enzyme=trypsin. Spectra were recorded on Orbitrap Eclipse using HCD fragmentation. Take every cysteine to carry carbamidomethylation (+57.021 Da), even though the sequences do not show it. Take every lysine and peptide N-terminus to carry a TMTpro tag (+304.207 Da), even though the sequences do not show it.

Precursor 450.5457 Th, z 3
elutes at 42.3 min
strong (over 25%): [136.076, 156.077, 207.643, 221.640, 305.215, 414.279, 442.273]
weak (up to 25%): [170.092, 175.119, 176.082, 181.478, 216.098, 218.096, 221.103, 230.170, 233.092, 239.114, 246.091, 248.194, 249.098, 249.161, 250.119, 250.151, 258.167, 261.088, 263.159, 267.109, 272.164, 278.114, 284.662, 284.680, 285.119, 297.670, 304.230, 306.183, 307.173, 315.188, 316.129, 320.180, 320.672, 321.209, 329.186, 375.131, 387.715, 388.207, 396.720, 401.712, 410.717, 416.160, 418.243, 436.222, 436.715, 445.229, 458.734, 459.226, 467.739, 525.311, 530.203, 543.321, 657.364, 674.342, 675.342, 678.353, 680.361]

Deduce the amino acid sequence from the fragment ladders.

With m/z 450.5457 and charge 3+, the precursor has a neutral mass of 1348.615 Da.

y ladder as read from the C-terminus, with water plus a proton (19.018) as the base:
y1 156.077: +137.059 = H
y2 285.119: +129.042 = E
y3 416.160: +131.041 = M
y4 530.203: +114.043 = N
From: last y ion; to: whole peptide (MH+); difference: 819.42 = a stretch that the mass alone does not identify

b ladder, read from the N-terminal end, beginning with a proton (1.007):
b1 442.273: +441.266 = H with the terminal +304.21
b2 543.321: +101.048 = T
b3 657.364: +114.043 = N

Given the precursor mass, the b ion at 657.364 and the y ion at 530.203 break bonds that are 163.06 apart: Y

The matched peptide is HTNYNMEH, calculated mass 1348.615 Da.

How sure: firm
Identified fragments:
136.076 imm Y
156.077 y1
216.098 internal-TN
218.096 internal-NM-28
221.640 b1(2+)
246.091 internal-NM
250.119 internal-NY-28
263.159 b2-18(2+)
267.109 y2-18
272.164 b2(2+)
278.114 internal-NY
285.119 y2
305.215 cleaved tag
320.180 b3-18(2+)
320.672 b3-17(2+)
329.186 b3(2+)
375.131 internal-NME
401.712 b4-18(2+)
410.717 b4(2+)
414.279 a1
416.160 y3
442.273 b1
458.734 b5-18(2+)
459.226 b5-17(2+)
467.739 b5(2+)
525.311 b2-18
530.203 y4
543.321 b2
657.364 b3